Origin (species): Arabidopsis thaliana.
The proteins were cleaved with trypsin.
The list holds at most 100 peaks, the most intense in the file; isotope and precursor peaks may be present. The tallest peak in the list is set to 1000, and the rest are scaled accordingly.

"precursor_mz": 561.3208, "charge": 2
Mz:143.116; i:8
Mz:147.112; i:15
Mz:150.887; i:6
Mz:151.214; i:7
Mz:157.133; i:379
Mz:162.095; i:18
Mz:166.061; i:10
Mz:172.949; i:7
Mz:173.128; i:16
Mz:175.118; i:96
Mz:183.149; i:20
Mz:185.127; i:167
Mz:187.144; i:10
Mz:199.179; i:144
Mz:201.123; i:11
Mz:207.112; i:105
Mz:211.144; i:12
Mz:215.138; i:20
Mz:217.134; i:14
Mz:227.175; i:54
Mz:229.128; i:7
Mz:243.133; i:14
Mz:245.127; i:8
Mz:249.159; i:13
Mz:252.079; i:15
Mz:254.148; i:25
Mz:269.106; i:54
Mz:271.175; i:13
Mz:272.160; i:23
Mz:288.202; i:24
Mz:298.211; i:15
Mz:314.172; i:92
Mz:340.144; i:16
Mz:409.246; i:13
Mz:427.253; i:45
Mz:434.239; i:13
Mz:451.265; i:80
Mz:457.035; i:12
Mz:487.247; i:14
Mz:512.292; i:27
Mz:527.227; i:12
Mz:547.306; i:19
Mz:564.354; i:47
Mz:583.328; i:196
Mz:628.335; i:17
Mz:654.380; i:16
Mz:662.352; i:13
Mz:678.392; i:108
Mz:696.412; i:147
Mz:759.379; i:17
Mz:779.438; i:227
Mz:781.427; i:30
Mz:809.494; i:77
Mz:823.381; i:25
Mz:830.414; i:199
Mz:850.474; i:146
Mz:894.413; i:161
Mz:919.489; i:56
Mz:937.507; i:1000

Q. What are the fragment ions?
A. y1 +R at 175.118; y2 +L at 288.202; y3 +Y at 451.265; y4 +L at 564.354; y5 +N at 678.392; y6 +T at 779.438; y7 +A at 850.474; y8 +S at 937.507; b2 +AI at 185.127; b3 +S at 272.160; y2-NH3 at 271.175; y3-NH3 at 434.239; y8-H2O at 919.489; b3-H2O at 254.148; a2 at 157.133; internal IS-CO at 173.128; internal IS at 201.123

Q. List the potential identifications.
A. AISATNLYLR
Match confidence: confident, 99%